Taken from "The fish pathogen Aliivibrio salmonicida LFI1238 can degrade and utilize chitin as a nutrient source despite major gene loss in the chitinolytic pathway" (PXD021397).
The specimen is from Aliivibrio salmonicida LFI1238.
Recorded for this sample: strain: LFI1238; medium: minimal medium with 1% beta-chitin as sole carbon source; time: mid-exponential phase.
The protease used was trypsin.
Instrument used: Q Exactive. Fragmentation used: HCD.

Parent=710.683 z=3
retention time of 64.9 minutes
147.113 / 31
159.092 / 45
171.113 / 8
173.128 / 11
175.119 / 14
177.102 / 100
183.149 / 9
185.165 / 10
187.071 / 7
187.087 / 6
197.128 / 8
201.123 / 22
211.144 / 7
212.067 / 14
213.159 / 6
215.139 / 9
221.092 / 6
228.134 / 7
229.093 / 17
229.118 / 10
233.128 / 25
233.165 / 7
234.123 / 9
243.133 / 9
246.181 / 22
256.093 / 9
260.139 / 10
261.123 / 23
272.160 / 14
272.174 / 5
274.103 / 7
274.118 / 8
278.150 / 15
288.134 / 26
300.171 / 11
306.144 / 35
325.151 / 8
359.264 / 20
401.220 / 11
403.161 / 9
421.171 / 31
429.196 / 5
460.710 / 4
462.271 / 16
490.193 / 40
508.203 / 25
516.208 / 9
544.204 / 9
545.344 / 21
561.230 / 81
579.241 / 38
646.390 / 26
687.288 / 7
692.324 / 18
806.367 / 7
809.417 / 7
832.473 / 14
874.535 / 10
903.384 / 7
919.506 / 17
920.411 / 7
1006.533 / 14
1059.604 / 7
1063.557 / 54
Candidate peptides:
#1 (cam)-FTDSAINNFGSSWTWLVK [75%]
#2 none of these [25%]
Measured neutral mass: 2129.027 Da
Peaks accounted for: y1 (147.113), immonium W (159.092), a1 (177.102), internal-LV-CO (185.165), internal-LV (213.159), internal-IN (228.134), internal-NN (229.093), y2 (246.181), internal-DSA-H2O (256.093), internal-SAI (272.160), internal-WL-CO (272.174), internal-DSA (274.103), internal-SW (274.118), a2 (278.150), b2-H2O (288.134), internal-WL (300.171), b2 (306.144), y3 (359.264), internal-TWL (401.220), b3-H2O (403.161), b3 (421.171), b4-H2O (490.193), b4 (508.203), y4 (545.344), b5-H2O (561.230), b5 (579.241), y5 (646.390), b6 (692.324), b7 (806.367), y6 (832.473), b8-NH3 (903.384), y7 (919.506), b8 (920.411), y8 (1006.533), y9 (1063.557)